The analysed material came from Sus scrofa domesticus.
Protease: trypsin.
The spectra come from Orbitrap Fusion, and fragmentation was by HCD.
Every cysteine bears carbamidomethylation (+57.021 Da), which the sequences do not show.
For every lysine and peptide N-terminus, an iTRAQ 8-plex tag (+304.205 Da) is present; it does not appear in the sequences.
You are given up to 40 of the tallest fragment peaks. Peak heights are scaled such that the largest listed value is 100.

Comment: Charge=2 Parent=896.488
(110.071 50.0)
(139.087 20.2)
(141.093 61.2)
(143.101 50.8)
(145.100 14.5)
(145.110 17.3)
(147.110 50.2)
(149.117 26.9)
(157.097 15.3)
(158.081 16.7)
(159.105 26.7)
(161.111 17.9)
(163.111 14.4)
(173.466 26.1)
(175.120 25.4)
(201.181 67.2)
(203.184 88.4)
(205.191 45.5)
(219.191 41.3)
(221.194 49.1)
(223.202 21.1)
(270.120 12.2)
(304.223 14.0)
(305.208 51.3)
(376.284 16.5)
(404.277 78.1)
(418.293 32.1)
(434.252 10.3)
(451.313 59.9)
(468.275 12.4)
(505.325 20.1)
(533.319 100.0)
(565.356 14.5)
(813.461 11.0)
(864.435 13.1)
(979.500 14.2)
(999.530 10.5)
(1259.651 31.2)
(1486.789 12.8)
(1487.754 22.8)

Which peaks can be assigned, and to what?
y1	451.313
y2	565.356
y4	813.461
y6	999.530
y8	1259.651
b1	404.277
b2	533.319
b6	979.500
a1	376.284
a2	505.325
intact tag	305.208

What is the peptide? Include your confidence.
VEPYGETFNK
Certainty: very high

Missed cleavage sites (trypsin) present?
No missed cleavages.

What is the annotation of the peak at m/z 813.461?
The peak at m/z 813.461 is the ion y4, which here means the last 4 residues (TFNK), charge 1+.

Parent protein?
Apolipoprotein A-IV (APOA4, O46409), residues 307 to 316; it is shared, with other genes numbering 1.